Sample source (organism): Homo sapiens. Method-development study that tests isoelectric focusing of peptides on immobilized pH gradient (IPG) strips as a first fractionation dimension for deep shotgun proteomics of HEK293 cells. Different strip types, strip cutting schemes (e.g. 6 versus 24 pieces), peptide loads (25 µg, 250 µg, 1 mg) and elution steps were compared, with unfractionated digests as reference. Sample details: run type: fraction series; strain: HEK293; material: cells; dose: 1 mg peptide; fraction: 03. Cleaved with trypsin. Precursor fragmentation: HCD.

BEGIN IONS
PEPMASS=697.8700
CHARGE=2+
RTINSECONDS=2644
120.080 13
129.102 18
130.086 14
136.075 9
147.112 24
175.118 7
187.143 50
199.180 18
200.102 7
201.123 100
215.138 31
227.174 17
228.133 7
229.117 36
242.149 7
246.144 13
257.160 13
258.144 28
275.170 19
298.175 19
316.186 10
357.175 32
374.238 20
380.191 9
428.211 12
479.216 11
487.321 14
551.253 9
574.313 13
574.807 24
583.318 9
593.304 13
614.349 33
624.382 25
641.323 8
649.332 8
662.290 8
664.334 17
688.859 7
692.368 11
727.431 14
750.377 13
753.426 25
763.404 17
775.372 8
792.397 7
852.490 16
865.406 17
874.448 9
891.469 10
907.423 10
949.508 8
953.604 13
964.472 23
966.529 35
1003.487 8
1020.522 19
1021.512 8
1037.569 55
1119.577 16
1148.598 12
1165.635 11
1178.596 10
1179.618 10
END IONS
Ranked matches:
1. DLQANVEHLVQK isolated at M+1 (confidence 0.90)
Chemical formula: C60H100N18O20; Calculated monoisotopic mass: 1392.7361 Da; Matched intensity: 58%; Bonds covered: 10 of 11; Observed mass: 1393.725 Da (M+1 peak)
Marked peaks: 147.112 is y1; 275.170 is y2; 374.238 is y3; 487.321 is y4; 624.382 is y5; 753.426 is y6; 852.490 is y7; 966.529 is y8; 1037.569 is y9; 1165.635 is y10; 583.318 is y10²⁺; 229.117 is b2; 357.175 is b3; 428.211 is b4; 641.323 is b6; 907.423 is b8; 1119.577 is b10; 129.102 is y1-H2O; 130.086 is y1-NH3; 257.160 is y2-H2O; 258.144 is y2-NH3; 949.508 is y8-NH3; 1148.598 is y10-NH3; 574.313 is y10-H2O²⁺; 574.807 is y10-NH3²⁺; 1003.487 is b9-NH3; 201.123 is a2; 688.859 is precursor-NH3²⁺; 200.102 is internal-QA; 228.133 is internal-VQ; 242.149 is internal-LQ; 380.191 is internal-EHL